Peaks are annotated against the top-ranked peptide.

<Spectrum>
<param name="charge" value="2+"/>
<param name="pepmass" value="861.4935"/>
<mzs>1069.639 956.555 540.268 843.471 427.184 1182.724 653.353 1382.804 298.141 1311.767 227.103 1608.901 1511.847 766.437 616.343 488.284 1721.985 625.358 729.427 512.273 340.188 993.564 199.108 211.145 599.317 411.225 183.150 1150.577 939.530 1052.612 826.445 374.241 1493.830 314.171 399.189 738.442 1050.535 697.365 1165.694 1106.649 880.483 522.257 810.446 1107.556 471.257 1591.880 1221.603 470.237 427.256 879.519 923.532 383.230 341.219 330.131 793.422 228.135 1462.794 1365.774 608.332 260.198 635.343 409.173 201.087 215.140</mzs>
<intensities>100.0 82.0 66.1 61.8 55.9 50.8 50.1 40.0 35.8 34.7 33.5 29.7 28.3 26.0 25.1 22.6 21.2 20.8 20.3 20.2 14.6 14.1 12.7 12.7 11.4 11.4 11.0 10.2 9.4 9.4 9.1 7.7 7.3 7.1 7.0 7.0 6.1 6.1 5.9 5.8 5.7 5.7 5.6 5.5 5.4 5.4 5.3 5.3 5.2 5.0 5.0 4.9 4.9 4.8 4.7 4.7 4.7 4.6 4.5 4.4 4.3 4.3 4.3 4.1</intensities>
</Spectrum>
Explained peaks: y2 260.198, y3 374.241, y4 488.284, y5 616.343, y6 729.427, y7 843.471, y8 956.555, y9 1069.639, y10 1182.724, y11 1311.767, y12 1382.804, y13 1511.847, y14 1608.901, b2 211.145, b3 340.188, b4 411.225, b5 540.268, b6 653.353, b7 766.437, b8 879.519, b9 993.564, b10 1106.649, b13 1462.794, y4-NH3 471.257, y5-NH3 599.317, y7-NH3 826.445, y8-NH3 939.530, y9-NH3 1052.612, y10-NH3 1165.694, y12-NH3 1365.774, y13-H2O 1493.830, y14-NH3 1591.880, b5-H2O 522.257, b6-H2O 635.343, a2 183.150, a4 383.230, a5 512.273, a6 625.358, a7 738.442, p 1721.985, int. PE-CO 199.108, int. EA 201.087, int. PE 227.103, int. LN 228.135, int. PEA 298.141, int. AEI 314.171, int. EAE 330.131, int. LLN 341.219, int. PEAE 427.184, int. AEIL 427.256, int. NIQN 470.237
Match: IPEAEILLNIQNNIK
Confidence: 0.99
Modified residues: none | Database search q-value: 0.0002 | Protein: Nucleoporin NUP159 (NUP159, P40477) | Protein positions: 1263-1277 | Organism: Saccharomyces cerevisiae | Residues whose order the peaks leave open: I14-K15

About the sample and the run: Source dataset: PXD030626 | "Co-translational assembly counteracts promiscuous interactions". Material from Saccharomyces cerevisiae was analysed. Experimental condition: material: affinity pull-down eluate. The digest was prepared with trypsin. Data were collected on Orbitrap Fusion Lumos. Note that fragments of known charge are reported as if singly charged.